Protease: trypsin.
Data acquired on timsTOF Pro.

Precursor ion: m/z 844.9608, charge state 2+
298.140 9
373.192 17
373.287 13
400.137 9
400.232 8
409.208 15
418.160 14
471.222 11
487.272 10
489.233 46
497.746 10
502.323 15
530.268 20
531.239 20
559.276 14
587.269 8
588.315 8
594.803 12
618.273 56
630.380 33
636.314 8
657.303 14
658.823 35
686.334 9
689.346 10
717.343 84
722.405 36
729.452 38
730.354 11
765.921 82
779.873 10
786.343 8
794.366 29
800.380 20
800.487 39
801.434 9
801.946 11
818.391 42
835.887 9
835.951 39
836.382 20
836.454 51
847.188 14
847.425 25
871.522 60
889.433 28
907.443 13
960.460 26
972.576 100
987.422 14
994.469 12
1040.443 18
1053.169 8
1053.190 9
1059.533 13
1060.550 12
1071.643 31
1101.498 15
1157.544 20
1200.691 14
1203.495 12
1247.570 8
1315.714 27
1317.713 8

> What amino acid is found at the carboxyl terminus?
That is lysine (K).

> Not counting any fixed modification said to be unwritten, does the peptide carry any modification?
No, none.

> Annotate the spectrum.
373.287 = y3 +LLK; 502.323 = y4 +E; 630.380 = y5 +Q; 729.452 = y6 +V; 800.487 = y7 +A; 871.522 = y8 +A; 972.576 = y9 +T; 1071.643 = y10 +V; 1200.691 = y11 +E; 1315.714 = y12 +D; 722.405 = y13(2+) +K; 765.921 = y14(2+) +S; 801.434 = y15(2+) +A; 489.233 = b5; 618.273 = b6 +E; 717.343 = b7 +V; 818.391 = b8 +T; 889.433 = b9 +A; 960.460 = b10 +A; 1059.533 = b11 +V; 530.268 = b11(2+); 658.823 = b13(2+) +QE; 471.222 = b5-H2O; 800.380 = b8-H2O; 689.346 = a7; 835.951 = precursor-H2O(2+); 836.454 = precursor-NH3(2+)

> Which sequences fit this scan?
SASKDEVTAAVQELLK - 99%
Probable second peptide in the scan: IAQQFLSNADDYFR, 2+, precursor 844.41. Ions: 588.315 = b5; 786.343 = y6; 987.422 = y8; 1247.570 = y10